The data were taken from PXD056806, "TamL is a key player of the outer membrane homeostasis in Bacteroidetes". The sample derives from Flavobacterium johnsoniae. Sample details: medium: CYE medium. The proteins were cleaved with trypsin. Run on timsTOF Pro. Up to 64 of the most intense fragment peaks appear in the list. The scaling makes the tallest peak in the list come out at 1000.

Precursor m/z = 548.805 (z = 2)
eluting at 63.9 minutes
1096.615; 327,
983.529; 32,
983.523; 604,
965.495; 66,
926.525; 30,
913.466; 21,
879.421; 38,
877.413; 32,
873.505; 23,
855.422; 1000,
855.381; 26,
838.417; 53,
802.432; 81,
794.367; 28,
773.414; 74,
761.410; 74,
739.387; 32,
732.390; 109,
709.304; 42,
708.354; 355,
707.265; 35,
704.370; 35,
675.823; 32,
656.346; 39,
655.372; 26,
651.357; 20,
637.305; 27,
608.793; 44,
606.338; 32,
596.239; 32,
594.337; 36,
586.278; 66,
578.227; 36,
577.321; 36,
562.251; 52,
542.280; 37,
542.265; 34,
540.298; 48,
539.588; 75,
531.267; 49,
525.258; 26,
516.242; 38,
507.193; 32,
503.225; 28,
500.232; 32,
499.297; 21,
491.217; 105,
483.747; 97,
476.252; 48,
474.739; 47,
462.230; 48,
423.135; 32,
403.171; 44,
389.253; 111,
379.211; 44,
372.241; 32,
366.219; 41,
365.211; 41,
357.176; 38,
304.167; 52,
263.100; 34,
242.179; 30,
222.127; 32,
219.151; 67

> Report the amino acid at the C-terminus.
Lysine (K)

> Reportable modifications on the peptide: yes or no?
Modifications to report: none.

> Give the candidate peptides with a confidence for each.
1. LKFDIDFAK, high

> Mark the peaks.
855.422 = y7, 983.523 = y8, 708.354 = y6, 389.253 = b3, 732.390 = b6, 483.747 = y8-NH3²⁺, 462.230 = y4-H2O, 263.100 = internal-FD

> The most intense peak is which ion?
The signal at m/z 855.422 corresponds to y7, namely the last 7 residues (FDIDFAK), charge 1+.

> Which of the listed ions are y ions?
y6, y7 and y8.

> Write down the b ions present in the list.
b3 and b6.

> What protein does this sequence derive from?
Topoisomerase-4 subunit A (SAMN05444388_105220, A0A1M5P390), residues 666 to 674 (other genes whose proteins hold it: 1).